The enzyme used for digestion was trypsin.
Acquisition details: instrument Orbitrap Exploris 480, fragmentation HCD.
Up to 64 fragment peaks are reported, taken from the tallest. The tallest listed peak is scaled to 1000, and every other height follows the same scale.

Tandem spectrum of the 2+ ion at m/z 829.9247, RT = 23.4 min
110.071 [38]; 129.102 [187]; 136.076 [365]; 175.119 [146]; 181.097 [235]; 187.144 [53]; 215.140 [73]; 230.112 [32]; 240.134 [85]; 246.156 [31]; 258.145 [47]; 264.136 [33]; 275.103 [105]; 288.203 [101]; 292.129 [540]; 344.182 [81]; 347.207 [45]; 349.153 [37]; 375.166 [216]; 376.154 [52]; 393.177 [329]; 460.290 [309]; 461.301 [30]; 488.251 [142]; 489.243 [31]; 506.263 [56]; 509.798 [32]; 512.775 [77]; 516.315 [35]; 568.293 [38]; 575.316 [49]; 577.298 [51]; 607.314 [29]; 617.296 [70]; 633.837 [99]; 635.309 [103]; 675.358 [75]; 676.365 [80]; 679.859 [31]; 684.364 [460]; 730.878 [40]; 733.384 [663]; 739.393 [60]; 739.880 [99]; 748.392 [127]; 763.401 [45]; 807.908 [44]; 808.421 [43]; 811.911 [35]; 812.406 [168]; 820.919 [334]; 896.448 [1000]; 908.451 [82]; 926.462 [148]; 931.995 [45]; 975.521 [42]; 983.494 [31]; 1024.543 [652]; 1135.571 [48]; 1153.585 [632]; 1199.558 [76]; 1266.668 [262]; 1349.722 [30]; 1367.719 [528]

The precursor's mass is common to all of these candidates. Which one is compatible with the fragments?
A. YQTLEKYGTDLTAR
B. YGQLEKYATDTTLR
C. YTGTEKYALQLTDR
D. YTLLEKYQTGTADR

A: YQTLEKYGTDLTAR.

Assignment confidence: 99%
Peaks accounted for: 136.076 = immonium Y; 175.119 = y1; 187.144 = internal-TL-CO; 215.140 = internal-TL; 230.112 = internal-QT; 240.134 = internal-EK-H2O; 246.156 = y2; 258.145 = internal-EK; 264.136 = a2; 275.103 = b2-NH3; 292.129 = b2; 344.182 = internal-TLE; 347.207 = y3; 375.166 = b3-H2O; 376.154 = b3-NH3; 393.177 = b3; 460.290 = y4; 488.251 = b4-H2O; 506.263 = b4; 512.775 = y9++; 568.293 = y10-H2O++; 575.316 = y5; 577.298 = y10++; 617.296 = b5-H2O; 633.837 = y11++; 635.309 = b5; 675.358 = y12-H2O++; 676.365 = y6; 684.364 = y12++; 733.384 = y7; 739.393 = y13-H2O++; 739.880 = y13-NH3++; 748.392 = y13++; 763.401 = b6; 820.919 = prec-H2O++; 896.448 = y8; 908.451 = b7-H2O; 926.462 = b7; 1024.543 = y9; 1135.571 = y10-H2O; 1153.585 = y10; 1199.558 = b10; 1266.668 = y11; 1367.719 = y12